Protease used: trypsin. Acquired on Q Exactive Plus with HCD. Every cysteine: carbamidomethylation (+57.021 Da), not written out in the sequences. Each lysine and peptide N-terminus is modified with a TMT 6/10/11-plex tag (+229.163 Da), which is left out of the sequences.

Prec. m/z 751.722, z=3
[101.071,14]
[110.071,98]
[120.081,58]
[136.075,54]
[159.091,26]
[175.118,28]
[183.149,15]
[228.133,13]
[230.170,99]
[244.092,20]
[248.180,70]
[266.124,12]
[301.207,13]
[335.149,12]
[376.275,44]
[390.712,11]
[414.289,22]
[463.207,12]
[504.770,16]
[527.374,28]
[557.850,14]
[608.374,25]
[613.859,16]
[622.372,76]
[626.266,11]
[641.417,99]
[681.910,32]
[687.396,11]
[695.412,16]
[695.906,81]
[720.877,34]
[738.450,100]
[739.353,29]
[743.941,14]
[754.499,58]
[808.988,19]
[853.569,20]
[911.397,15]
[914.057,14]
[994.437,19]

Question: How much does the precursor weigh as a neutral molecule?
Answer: Subtract 1.00728 from the m/z and multiply the result by 3: 2252.144 Da.

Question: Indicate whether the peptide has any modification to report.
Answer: Yes, it has oxidation on M10.

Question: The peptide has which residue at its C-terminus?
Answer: R (arginine).

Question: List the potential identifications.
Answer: ALLNLVQDVM(ox)GDLYQCR
P(correct): 99%

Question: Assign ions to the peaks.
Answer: imm. Q at 101.071; imm. Y at 136.075; y1 at 175.118; whole tag at 230.170; b1 at 301.207; y2 at 335.149; b2 at 414.289; y3 at 463.207; b3 at 527.374; y4 at 626.266; b4 at 641.417; y5 at 739.353; b5 at 754.499; b6 at 853.569; y7 at 911.397; y8-CH4SO at 994.437

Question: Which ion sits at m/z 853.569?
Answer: The ion at m/z 853.569 is b6, corresponding to the first 6 residues (ALLNLV), charge 1+.

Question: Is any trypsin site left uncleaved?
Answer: No missed sites.